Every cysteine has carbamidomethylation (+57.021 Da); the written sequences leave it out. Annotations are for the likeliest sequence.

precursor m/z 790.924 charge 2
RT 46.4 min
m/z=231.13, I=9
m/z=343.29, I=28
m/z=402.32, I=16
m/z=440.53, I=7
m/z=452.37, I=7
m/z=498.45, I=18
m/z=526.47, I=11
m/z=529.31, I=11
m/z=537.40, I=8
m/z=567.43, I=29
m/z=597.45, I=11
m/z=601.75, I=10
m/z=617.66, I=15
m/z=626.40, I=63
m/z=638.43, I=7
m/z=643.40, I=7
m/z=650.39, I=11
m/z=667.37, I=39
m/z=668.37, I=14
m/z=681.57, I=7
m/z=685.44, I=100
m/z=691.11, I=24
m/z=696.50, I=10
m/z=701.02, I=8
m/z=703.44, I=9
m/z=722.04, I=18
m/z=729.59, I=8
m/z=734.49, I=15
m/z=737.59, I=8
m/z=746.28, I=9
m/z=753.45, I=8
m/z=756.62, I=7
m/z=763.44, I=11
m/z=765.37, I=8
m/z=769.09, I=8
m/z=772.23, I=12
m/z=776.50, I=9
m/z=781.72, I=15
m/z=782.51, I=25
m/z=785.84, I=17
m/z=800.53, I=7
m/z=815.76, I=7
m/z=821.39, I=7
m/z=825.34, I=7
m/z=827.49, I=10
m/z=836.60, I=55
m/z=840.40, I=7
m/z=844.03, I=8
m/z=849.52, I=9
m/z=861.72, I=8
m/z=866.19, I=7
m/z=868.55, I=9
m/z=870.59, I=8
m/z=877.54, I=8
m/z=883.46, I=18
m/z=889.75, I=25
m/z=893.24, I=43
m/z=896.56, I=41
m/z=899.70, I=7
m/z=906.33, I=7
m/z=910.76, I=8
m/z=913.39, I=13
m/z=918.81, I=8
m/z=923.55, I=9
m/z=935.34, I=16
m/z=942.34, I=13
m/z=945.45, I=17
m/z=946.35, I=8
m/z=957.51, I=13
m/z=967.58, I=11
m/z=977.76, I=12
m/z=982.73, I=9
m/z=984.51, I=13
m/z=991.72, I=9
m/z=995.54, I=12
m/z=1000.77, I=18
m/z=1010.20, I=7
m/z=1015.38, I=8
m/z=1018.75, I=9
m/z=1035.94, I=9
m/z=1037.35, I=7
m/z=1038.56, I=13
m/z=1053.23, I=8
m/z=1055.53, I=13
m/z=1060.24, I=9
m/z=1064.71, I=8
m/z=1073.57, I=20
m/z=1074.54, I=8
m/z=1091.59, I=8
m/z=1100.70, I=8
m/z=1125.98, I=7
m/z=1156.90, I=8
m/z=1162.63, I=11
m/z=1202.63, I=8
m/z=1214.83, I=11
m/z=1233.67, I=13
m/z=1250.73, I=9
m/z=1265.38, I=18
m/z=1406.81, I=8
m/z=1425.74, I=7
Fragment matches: 402.32 = y3, 498.45 = a5, 526.47 = b5, 597.45 = b6, 626.40 = y12++, 650.39 = b7-H2O, 667.37 = y6-H2O, 685.44 = y6, 691.11 = y13++, 734.49 = y14++, 753.45 = a8, 763.44 = b8-H2O, 800.53 = y7, 868.55 = a9, 896.56 = b9, 913.39 = y8, 967.58 = y9-NH3, 984.51 = y9, 1038.56 = y10-NH3, 1055.53 = y10, 1064.71 = b11, 1406.81 = b14
Best candidate: ISEPVAALDPADRAR (confidence 0.99)
PTMs: none | Theoretical neutral mass: 1579.8318 Da | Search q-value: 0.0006 | Source protein: Myomesin-1 isoform X1 (MYOM1, A0ABM5GB75) | Residues: 574-588 | Taxon: Pogona vitticeps | Observed mass: 1579.833 Da

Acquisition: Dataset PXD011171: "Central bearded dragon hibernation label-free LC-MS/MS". The origin of the sample is Pogona vitticeps. Digest: trypsin. Instrument of acquisition: Orbitrap Fusion Lumos. Fragments were measured at unit resolution, so match them within 0.5 m/z.